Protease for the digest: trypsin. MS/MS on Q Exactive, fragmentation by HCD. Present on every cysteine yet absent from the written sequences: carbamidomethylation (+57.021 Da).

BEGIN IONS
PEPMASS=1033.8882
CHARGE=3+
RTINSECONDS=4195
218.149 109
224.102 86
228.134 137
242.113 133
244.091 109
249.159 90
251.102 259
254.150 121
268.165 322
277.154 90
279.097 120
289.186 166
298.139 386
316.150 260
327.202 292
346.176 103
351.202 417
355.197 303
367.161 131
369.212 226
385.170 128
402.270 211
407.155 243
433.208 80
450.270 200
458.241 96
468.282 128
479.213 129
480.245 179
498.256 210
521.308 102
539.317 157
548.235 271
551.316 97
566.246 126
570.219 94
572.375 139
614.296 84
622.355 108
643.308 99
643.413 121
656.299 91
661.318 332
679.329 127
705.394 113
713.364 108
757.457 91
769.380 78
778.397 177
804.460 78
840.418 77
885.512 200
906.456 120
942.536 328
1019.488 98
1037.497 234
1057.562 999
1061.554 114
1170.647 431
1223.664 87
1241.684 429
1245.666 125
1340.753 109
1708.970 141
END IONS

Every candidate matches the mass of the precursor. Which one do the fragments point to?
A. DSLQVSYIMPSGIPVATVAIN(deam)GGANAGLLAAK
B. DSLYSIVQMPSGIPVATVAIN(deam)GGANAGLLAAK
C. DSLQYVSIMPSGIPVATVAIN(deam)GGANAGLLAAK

Select B (DSLYSIVQMPSGIPVATVAIN(deam)GGANAGLLAAK).

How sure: confident
Annotation: 218.15 -> y2; 224.10 -> int. PSG-18; 228.13 -> int. VQ; 242.11 -> int. PSG; 249.16 -> int. LY-28; 251.10 -> int. YS; 268.17 -> int. GIP; 277.15 -> int. LY; 289.19 -> y3; 298.14 -> b3-18; 316.15 -> b3; 355.20 -> int. PSGI; 369.21 -> int. PVAT; 402.27 -> y4; 468.28 -> int. PVATV; 479.21 -> b4; 539.32 -> int. PVATVA; 548.24 -> b5-18; 551.32 -> int. PSGIPV; 566.25 -> b5; 572.38 -> y6; 643.41 -> y7; 661.32 -> b6-18; 679.33 -> b6; 757.46 -> y8; 778.40 -> b7; 885.51 -> y10; 906.46 -> b8; 942.54 -> y11; 1019.49 -> b9-18; 1037.50 -> b9; 1057.56 -> y12; 1170.65 -> y13; 1241.68 -> y14; 1340.75 -> y15; 1708.97 -> y19